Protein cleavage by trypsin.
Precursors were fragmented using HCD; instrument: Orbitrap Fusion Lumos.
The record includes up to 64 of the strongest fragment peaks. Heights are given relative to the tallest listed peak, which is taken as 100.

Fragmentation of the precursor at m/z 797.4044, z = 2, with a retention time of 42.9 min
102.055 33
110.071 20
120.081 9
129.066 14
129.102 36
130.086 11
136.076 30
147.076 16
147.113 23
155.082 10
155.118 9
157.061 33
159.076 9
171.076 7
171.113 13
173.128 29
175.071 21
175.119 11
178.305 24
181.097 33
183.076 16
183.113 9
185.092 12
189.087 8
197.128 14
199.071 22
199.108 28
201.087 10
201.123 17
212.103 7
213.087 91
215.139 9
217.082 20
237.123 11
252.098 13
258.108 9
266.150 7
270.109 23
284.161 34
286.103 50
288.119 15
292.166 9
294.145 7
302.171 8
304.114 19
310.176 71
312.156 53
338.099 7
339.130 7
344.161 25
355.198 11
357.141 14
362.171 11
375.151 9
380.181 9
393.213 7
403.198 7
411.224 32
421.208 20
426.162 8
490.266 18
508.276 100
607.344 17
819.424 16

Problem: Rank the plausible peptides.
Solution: SSEASITVPDVPTYK
Conf.: 0.99
Also possible: none in contention

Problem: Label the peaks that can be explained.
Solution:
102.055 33 immonium E
110.071 20 n/a
120.081 9 n/a
129.066 14 n/a
129.102 36 y1-H2O
130.086 11 y1-NH3
136.076 30 immonium Y
147.076 16 a2
147.113 23 y1
155.082 10 n/a
155.118 9 n/a
157.061 33 b2-H2O
159.076 9 n/a
171.076 7 n/a
171.113 13 n/a
173.128 29 n/a
175.071 21 b2
175.119 11 n/a
178.305 24 n/a
181.097 33 n/a
183.076 16 n/a
183.113 9 n/a
185.092 12 n/a
189.087 8 n/a
197.128 14 n/a
199.071 22 n/a
199.108 28 n/a
201.087 10 n/a
201.123 17 n/a
212.103 7 n/a
213.087 91 n/a
215.139 9 n/a
217.082 20 n/a
237.123 11 n/a
252.098 13 n/a
258.108 9 n/a
266.150 7 n/a
270.109 23 int SEA-H2O
284.161 34 int SIT-H2O
286.103 50 b3-H2O
288.119 15 int SEA
292.166 9 y2-H2O
294.145 7 n/a
302.171 8 int SIT
304.114 19 b3
310.176 71 y2
312.156 53 int VPD
338.099 7 n/a
339.130 7 n/a
344.161 25 int PTY-H2O
355.198 11 n/a
357.141 14 b4-H2O
362.171 11 int PTY
375.151 9 b4
380.181 9 n/a
393.213 7 y3-H2O
403.198 7 n/a
411.224 32 y3
421.208 20 n/a
426.162 8 n/a
490.266 18 y4-H2O
508.276 100 y4
607.344 17 y5
819.424 16 y7

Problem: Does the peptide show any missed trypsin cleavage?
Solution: None.

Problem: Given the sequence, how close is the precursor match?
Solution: theoretical_mz=797.4040; error=+0.6 ppm.